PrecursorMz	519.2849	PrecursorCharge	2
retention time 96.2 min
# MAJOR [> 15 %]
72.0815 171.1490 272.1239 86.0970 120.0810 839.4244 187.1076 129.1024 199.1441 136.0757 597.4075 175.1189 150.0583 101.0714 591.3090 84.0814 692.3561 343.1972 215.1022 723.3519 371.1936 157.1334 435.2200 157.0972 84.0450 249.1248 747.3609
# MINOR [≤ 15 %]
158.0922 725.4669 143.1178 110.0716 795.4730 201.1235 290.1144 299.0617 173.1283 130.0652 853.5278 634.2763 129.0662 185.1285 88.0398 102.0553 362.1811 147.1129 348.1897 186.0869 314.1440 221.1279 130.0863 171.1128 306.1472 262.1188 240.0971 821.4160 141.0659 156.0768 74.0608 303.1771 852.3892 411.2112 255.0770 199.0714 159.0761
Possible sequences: {"VVFTGVSGSGK": "secure, 99%"}
Cleavages seen: 6 of 10; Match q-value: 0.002; Peptide ends: one end was not made by the enzyme; Residues the ladder does not order: G5-V6, G8-G10
Interpreted peaks:
72.0815 → imm V
74.0608 → imm T
84.0814 → imm K-NH3
120.0810 → imm F
129.1024 → y1-H2O
130.0863 → y1-NH3
147.1129 → y1
171.1490 → a2
187.1076 → y2-NH3
199.1441 → b2
306.1472 → internal-FTG
348.1897 → y4
411.2112 → y9-H2O²⁺
435.2200 → y5
591.3090 → y7
692.3561 → y8
821.4160 → y9-H2O
839.4244 → y9

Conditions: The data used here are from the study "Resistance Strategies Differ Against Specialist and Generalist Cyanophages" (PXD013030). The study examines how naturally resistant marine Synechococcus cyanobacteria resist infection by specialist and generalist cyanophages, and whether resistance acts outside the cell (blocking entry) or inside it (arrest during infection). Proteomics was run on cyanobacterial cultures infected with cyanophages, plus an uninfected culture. The sample was digested using trypsin. Fragmentation was carried out by HCD, with Q Exactive as the instrument.